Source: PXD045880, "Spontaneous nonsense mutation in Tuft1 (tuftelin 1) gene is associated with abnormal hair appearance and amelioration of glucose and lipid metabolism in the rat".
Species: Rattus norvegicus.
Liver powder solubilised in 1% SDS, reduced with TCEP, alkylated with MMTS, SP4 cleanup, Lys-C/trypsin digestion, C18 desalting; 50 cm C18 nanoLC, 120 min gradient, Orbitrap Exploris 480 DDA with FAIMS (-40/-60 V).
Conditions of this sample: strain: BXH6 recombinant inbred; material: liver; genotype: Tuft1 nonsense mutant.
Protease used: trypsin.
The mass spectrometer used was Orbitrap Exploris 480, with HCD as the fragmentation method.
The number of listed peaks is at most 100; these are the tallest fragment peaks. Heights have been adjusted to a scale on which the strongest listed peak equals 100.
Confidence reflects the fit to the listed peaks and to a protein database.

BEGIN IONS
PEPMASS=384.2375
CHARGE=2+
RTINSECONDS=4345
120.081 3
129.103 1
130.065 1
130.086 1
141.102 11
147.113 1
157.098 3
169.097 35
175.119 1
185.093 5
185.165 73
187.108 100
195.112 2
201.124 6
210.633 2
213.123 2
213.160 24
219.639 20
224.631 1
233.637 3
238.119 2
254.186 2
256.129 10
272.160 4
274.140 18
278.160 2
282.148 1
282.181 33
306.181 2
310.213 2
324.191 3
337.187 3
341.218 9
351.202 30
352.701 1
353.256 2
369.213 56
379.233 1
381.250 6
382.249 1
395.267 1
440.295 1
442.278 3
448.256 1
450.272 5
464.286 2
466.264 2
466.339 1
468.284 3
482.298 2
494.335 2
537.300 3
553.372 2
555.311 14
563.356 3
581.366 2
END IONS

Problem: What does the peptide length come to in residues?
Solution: Length: 8 residues.

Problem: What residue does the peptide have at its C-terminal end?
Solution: Alanine [A].

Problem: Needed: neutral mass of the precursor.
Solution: 766.460 Da, calculated as (m/z − 1.00728) × 2.

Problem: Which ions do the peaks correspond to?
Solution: 187.108 = y2 | 185.165 = a2 | 369.213 = y4-H2O | 169.097 = y2-H2O | 282.181 = internal-LPA | 213.160 = b2 | 274.140 = y3 | 555.311 = y6 | 256.129 = y3-H2O | 381.250 = b4 | 201.124 = internal-LS | 185.093 = internal-SP | 272.160 = internal-ALS | 537.300 = y6-H2O | 157.098 = internal-SP-CO | 563.356 = b6-H2O | 581.366 = b6 | 466.264 = internal-PALSP | 494.335 = b5 | 353.256 = a4 | 553.372 = a6 | 310.213 = b3 | 395.267 = internal-LPAL | 466.339 = a5

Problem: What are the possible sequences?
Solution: VLPALSPA
Chance of being right: 0.99
Not ruled out: none in contention

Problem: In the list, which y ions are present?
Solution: y2, y3 and y6.